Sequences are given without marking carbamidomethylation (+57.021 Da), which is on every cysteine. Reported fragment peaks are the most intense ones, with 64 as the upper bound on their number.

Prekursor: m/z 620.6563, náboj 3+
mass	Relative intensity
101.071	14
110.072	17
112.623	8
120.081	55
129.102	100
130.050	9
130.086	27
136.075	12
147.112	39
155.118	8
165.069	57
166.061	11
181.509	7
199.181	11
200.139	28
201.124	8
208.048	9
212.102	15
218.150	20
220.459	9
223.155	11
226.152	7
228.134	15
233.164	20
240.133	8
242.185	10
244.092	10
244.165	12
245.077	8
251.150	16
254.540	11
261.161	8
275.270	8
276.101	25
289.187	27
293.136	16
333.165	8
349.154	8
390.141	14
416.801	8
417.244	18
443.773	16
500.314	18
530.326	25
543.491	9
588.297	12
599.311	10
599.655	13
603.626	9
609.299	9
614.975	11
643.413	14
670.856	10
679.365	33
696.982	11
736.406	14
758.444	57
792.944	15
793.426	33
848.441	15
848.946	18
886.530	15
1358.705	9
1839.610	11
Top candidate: M[+15.9949]QNINEDLKDILQAAK (firm, 99%)
Formula: C78H134N22O28S
Error: +0.6 ppm
Share of listed intensity explained: 52%
Cleavages seen: 12 of 15
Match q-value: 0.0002
Taxon: Mus musculus
Observed mass: 1858.947 Da
Order taken from the database: M1-Q2, N5-D7
Matched peaks:
y1	147.112
y2	218.150
y3	289.187
y4	417.244
y5	530.326
y6	643.413
y7	758.444
y8	886.530
y8++	443.773
y9++	500.314
y12++	679.365
y14++	792.944
b2	276.101
b3	390.141
y1-H2O	129.102
y1-NH3	130.086
y2-H2O	200.139
y2-NH3	201.124
y12-NH3++	670.856
y15-NH3++	848.441
b2-CH4SO	212.102
parent-NH3+++	614.975
imm Q	101.071
y15-NH3++ M+1	848.946

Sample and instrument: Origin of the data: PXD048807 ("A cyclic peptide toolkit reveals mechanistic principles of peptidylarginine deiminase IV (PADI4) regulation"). Sampled organism(s): Mus musculus. Recorded for this sample: strain: E14 mouse embryonic stem cells; material: cell lysate; genotype: stable expression of human PADI4; extract: cyclic peptide pull-down. The proteins underwent trypsin digestion. Measured on Q Exactive (HCD).